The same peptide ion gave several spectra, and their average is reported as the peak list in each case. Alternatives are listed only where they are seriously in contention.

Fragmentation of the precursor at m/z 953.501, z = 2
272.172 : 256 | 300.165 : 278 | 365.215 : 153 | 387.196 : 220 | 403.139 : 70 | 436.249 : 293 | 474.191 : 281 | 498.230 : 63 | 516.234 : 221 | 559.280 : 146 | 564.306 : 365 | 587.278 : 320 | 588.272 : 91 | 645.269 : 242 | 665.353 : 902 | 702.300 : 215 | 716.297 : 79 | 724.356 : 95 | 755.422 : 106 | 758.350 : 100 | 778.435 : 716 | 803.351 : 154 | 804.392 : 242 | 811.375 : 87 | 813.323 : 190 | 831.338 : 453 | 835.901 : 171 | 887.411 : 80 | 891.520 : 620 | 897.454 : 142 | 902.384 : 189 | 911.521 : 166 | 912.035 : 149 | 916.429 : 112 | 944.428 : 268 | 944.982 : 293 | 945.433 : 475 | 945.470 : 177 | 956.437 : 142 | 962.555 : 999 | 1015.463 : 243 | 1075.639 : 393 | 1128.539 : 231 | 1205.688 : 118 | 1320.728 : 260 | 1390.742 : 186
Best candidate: LWSEADEIALLTGAAAFK
Chance of being right: 99%
Also possible: none found
Elemental formula: C88H136N20O27; Calculated mass: 1904.9884 Da; Intensity explained: 76%
Annotated peaks:
272.172 : 256 = a2 | 300.165 : 278 = b2 | 365.215 : 153 = y3 | 387.196 : 220 = b3 | 403.139 : 70 = int SEAD | 436.249 : 293 = y4 | 474.191 : 281 = int WSEA | 498.230 : 63 = b4-H2O | 516.234 : 221 = b4 | 559.280 : 146 = a5 | 564.306 : 365 = y6 | 587.278 : 320 = b5 | 588.272 : 91 = b5 isotope | 645.269 : 242 = unknown | 665.353 : 902 = y7 | 702.300 : 215 = b6 | 716.297 : 79 = unknown | 724.356 : 95 = unknown | 755.422 : 106 = unknown | 758.350 : 100 = unknown | 778.435 : 716 = y8 | 803.351 : 154 = a7 | 804.392 : 242 = unknown | 811.375 : 87 = unknown | 813.323 : 190 = b7-H2O | 831.338 : 453 = b7 | 835.901 : 171 = unknown | 887.411 : 80 = unknown | 891.520 : 620 = y9 | 897.454 : 142 = unknown | 902.384 : 189 = unknown | 911.521 : 166 = unknown | 912.035 : 149 = unknown | 916.429 : 112 = a8 | 944.428 : 268 = b8 | 944.982 : 293 = prec-NH3++ | 945.433 : 475 = unknown | 945.470 : 177 = prec-NH3++ isotope | 956.437 : 142 = unknown | 962.555 : 999 = y10 | 1015.463 : 243 = b9 | 1075.639 : 393 = y11 | 1128.539 : 231 = b10 | 1205.688 : 118 = unknown | 1320.728 : 260 = unknown | 1390.742 : 186 = y14

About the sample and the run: The biological material was derived from Zea mays. Fragmented using CID.